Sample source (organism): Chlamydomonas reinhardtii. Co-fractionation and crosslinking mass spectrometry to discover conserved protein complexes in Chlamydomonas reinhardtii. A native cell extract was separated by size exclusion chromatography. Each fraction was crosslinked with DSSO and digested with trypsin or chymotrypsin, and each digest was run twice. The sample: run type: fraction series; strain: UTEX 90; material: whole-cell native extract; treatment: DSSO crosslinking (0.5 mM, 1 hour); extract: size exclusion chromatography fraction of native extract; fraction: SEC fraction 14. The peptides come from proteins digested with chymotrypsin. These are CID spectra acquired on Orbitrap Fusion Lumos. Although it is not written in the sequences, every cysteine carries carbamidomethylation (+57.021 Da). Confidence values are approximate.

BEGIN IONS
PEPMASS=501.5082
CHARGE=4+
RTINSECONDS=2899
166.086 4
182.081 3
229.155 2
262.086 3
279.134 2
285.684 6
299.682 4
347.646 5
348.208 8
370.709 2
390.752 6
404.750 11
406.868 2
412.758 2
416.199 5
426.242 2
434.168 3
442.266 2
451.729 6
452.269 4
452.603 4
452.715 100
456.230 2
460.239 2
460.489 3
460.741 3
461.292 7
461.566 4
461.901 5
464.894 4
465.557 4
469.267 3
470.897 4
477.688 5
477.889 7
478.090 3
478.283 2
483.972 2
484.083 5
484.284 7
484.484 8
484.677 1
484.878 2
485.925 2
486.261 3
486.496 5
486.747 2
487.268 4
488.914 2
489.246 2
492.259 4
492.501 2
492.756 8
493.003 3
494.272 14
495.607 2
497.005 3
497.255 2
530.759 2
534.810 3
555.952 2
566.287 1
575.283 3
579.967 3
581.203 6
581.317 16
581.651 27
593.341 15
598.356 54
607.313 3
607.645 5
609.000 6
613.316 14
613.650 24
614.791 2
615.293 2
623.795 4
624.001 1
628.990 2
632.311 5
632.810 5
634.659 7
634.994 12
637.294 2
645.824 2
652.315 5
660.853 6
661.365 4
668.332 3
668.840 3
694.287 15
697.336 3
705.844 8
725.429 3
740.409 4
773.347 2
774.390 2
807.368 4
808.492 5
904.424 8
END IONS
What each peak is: 166.086 y1 +F, 494.272 y4 +RAT, 593.341 y5 +V, 740.409 y6 +F, 370.709 y6^2, 581.317 y16^3, 634.659 y17^3 +C, 262.086 b2 +TC, 575.283 b11^2, 632.311 b12^2 +N, 705.844 b13^2 +F, 470.897 b13^3, 555.952 b15^3 +VR, 613.316 b17^3 +AT, 566.287 b11-18^2, 623.795 b12-17^2, 697.336 b13-17^2, 497.005 parent-18^4, 497.255 parent-17^4, 581.651 y16^3 M+1, 613.650 b17^3 M+1, 632.810 b12^2 M+1, 634.994 y17^3 M+1
Candidate peptides:
1. TCSRGSTKTLGNFVRATF (90%)
Modified residues: only the fixed ones
Theoretical neutral mass: 2002.0054 Da
Share of listed intensity explained: 29%
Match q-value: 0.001
Protein match: Small ribosomal subunit protein uS5 (CHLRE_01g039250v5, A0A2K3E794)
Residues: 222-239
Observed mass: 2002.004 Da
Residues the ladder does not order: S3-G11, A16-T17